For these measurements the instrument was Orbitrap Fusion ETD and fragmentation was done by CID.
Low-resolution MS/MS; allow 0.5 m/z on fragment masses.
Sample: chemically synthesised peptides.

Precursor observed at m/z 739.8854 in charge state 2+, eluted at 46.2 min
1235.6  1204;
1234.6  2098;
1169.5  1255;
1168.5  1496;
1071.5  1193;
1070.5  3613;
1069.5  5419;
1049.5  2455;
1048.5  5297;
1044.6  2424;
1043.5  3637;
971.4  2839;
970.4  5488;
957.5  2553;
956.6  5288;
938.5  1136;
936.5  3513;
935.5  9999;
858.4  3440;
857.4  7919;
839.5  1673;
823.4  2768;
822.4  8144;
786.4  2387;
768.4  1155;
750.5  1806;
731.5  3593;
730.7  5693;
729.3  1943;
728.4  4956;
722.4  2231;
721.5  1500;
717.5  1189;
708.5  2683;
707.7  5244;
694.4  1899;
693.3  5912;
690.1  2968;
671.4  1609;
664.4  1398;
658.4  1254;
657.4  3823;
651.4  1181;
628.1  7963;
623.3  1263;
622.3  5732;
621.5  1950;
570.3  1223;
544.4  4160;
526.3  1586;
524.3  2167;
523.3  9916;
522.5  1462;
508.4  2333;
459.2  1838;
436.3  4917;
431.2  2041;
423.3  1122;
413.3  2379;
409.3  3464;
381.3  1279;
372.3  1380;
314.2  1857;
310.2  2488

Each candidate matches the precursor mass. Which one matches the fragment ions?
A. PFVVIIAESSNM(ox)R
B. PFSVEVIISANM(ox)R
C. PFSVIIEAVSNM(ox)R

C, sequence PFSVIIEAVSNM(ox)R. Matches (b and y ions) = 5 for A, 6 for B and 15 for C.

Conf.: confident
Peak labels: 935.5 -> y8, 523.3 -> y4, 822.4 -> y7, 857.4 -> b8, 693.3 -> y6, 622.3 -> y5, 730.7 -> prec-H2O++, 1048.5 -> y9, 956.6 -> b9, 436.3 -> y3, 544.4 -> b5, 657.4 -> b6, 1043.5 -> b10, 936.5 -> y8 isotope, 858.4 -> b8 isotope, 823.4 -> y7 isotope, 957.5 -> b9 isotope, 1049.5 -> y9 isotope, 1044.6 -> b10 isotope, 786.4 -> b7, 413.3 -> b4-H2O, 524.3 -> y4 isotope, 1234.6 -> y11, 431.2 -> b4, 694.4 -> y6 isotope, 314.2 -> b3-H2O, 839.5 -> b8-H2O, 526.3 -> b5-H2O, 623.3 -> y5 isotope, 658.4 -> b6 isotope, 1235.6 -> y11 isotope, 768.4 -> b7-H2O, 938.5 -> b9-H2O